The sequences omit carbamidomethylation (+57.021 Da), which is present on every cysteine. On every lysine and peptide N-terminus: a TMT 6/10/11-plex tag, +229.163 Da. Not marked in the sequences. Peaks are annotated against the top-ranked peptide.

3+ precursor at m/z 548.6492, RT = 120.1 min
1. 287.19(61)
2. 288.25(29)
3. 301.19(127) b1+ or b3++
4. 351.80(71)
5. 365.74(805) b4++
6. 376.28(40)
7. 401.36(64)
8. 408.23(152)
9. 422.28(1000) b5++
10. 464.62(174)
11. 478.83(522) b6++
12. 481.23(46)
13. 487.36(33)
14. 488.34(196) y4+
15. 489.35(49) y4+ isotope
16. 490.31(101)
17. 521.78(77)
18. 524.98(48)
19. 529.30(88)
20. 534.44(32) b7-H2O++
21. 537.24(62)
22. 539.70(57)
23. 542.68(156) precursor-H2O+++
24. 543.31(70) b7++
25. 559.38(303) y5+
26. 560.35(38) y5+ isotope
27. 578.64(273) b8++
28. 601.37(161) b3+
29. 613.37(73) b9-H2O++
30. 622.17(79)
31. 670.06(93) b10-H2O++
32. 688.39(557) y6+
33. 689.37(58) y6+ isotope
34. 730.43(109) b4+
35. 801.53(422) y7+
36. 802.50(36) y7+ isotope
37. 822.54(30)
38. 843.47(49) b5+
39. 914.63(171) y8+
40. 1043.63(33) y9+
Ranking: {"AYHELLEASLLR": "99%"}
PTMs: only the fixed ones
Theoretical neutral mass: 1642.9245 Da
Precursor error: +0.7 ppm
Matched intensity: 81%
Bonds covered: 6 of 11
Source protein: Calcineurin-binding protein cabin-1 (CABIN1, Q9Y6J0)
Position in protein: 58-69
Measured neutral mass: 1642.926 Da
Stretches of unproven order: A1-H3, S9-R12

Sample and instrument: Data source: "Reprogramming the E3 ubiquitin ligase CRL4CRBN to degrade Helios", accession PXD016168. organism=Homo sapiens. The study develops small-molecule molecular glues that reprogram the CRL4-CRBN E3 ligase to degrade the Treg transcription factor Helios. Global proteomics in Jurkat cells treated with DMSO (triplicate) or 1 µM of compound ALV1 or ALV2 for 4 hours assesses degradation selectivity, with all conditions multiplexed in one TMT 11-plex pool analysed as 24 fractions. Sample conditions: run type: fraction series; strain: Jurkat; material: cells; health: T-cell acute lymphoblastic leukemia cell line; time: 4 hours; tmt channels: vehicle (DMSO) x3, ALV1 1 µM, ALV2 1 µM; fraction: 9. The peptides come from proteins digested with trypsin. MS/MS on Orbitrap Fusion Lumos, fragmentation by CID. The fragment scans are low resolution (about ±0.5 m/z).